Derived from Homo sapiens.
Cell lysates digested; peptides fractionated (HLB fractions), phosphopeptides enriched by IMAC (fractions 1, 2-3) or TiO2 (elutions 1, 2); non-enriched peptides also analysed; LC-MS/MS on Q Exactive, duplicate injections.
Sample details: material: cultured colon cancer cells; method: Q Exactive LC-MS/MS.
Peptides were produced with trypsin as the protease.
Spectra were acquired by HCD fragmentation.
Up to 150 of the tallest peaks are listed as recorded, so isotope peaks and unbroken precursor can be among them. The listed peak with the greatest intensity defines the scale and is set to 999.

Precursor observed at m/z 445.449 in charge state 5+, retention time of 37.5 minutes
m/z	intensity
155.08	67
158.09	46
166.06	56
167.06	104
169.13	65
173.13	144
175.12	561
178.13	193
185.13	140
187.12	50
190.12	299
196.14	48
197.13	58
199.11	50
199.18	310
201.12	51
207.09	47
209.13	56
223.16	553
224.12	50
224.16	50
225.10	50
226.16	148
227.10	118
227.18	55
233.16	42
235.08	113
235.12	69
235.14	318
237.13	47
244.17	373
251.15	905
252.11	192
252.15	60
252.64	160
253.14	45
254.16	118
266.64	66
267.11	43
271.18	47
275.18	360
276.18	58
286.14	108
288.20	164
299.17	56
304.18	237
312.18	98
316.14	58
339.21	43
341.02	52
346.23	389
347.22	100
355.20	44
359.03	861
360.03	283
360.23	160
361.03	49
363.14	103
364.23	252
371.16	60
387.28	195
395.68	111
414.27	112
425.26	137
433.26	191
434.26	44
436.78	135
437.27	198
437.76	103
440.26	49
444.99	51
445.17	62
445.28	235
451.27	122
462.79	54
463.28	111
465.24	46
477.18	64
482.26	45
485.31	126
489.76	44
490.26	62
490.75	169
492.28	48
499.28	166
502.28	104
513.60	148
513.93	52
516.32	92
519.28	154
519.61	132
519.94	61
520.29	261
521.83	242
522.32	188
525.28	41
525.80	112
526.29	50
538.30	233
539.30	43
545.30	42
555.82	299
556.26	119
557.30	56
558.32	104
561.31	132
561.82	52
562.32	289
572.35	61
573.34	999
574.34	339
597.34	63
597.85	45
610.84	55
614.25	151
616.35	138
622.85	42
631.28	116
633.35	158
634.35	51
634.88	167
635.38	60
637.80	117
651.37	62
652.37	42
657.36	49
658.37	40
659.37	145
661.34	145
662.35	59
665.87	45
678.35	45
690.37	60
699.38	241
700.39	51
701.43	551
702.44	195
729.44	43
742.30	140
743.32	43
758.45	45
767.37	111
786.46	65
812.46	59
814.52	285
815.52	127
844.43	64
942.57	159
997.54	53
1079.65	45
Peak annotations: 175.12 -> y1 +R, 288.20 -> y2 +L, 387.28 -> y3 +V, 516.32 -> y4 +E, 573.34 -> y5 +G, 701.43 -> y6 +K, 814.52 -> y7 +L, 942.57 -> y8 +Q, 1079.65 -> y9 +H, 597.34 -> y10²⁺ +N, 665.87 -> y11²⁺ +H, 482.26 -> y12³⁺ +N, 251.15 -> b2 +HL, 364.23 -> b3 +I, 451.27 -> b4 +S, 538.30 -> b5 +S, 158.09 -> y1-NH3, 271.18 -> y2-NH3, 462.79 -> y8-H2O²⁺, 463.28 -> y8-NH3²⁺, 657.36 -> y11-NH3²⁺, 346.23 -> b3-H2O, 433.26 -> b4-H2O, 520.29 -> b5-H2O, 223.16 -> a2, 286.14 -> int(GEV), 224.16 -> a2+i, 252.15 -> b2+i, 434.26 -> b4-H2O+i, 574.34 -> y5+i, 597.85 -> y10²⁺+i, 702.44 -> y6+i, 815.52 -> y7+i
Rank 1: HLISSLQNHNHQLKGEVLR, 99%
Modified residues: none; Monoisotopic mass: 2222.2032 Da; Matched intensity: 36%; Bond coverage: 16 of 18; Precursor neutral mass: 2222.209 Da; Residues the ladder does not order: H1-L2, L6-Q7